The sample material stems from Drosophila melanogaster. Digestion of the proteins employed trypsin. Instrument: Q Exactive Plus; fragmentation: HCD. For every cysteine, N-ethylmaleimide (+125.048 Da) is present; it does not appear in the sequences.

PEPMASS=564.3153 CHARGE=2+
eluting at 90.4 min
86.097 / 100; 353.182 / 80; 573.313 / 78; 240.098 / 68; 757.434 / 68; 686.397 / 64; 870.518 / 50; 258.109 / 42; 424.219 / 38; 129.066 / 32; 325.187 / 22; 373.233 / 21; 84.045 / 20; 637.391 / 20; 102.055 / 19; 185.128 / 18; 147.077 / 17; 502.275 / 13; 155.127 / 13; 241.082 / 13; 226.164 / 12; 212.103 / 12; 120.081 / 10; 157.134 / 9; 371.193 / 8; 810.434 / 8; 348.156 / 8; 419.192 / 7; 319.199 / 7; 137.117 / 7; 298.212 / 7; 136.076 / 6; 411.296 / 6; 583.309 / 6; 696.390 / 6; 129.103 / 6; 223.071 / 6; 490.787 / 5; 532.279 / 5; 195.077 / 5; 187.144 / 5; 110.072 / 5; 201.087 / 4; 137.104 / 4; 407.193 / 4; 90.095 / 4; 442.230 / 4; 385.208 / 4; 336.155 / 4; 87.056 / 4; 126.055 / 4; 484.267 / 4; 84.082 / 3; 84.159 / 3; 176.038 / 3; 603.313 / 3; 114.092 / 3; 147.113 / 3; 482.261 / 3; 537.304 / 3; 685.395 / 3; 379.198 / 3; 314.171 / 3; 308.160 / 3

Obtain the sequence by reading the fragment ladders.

With m/z 564.3153 and charge 2+, the precursor has a neutral mass of 1126.616 Da.

From a start of water plus a proton (19.018), the y ions read from the C-terminal end:
y1 155.127: +136.109 = K(+8.01)
y2 226.164: +71.037 = A
y3 373.233: +147.069 = F
y4 502.275: +129.042 = E
y5 573.313: +71.038 = A
y6 686.397: +113.084 = L/I
y7 757.434: +71.037 = A
y8 870.518: +113.084 = L/I
Subtracting the last y ion from MH+: 257.11 = a gap that may be A + W, or E + Q (this step gives no order)

We read the b series from the N-terminus, starting from a proton (1.007):
b2 258.109: +257.102 = a gap that may be A + W, or E + Q (this step gives no order)
b3 371.193: +113.084 = L/I
b4 442.230: +71.037 = A

Combined: [257.102 Da]LALAEFAK[Label:13C(6)15N(2)]. These steps give only the mass of each gap. L is written for L/I.

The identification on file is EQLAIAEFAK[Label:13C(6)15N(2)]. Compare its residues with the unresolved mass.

257.102 = EQ (calculated 257.101)
Its calculated mass is 1126.611 Da, and the precursor gives 1126.616.

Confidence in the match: 99%
Annotated peaks:
* 84.045 = Imm-E-18
* 86.097 = Imm-L/I
* 102.055 = a1
* 120.081 = Imm-F
* 137.117 = y1-18
* 155.127 = y1
* 157.134 = int LA-28
* 185.128 = int LA
* 201.087 = int AE
* 226.164 = y2
* 240.098 = b2-18
* 241.082 = b2-17
* 258.109 = b2
* 298.212 = int LAI
* 314.171 = int IAE
* 348.156 = int AEF
* 353.182 = b3-18
* 371.193 = b3
* 373.233 = y3
* 385.208 = int AIAE
* 419.192 = int AEFA
* 424.219 = b4-18
* 442.230 = b4
* 484.267 = y4-18
* 490.787 = y9-18^2+
* 502.275 = y4
* 537.304 = b5-18
* 573.313 = y5
* 686.397 = y6
* 757.434 = y7
* 870.518 = y8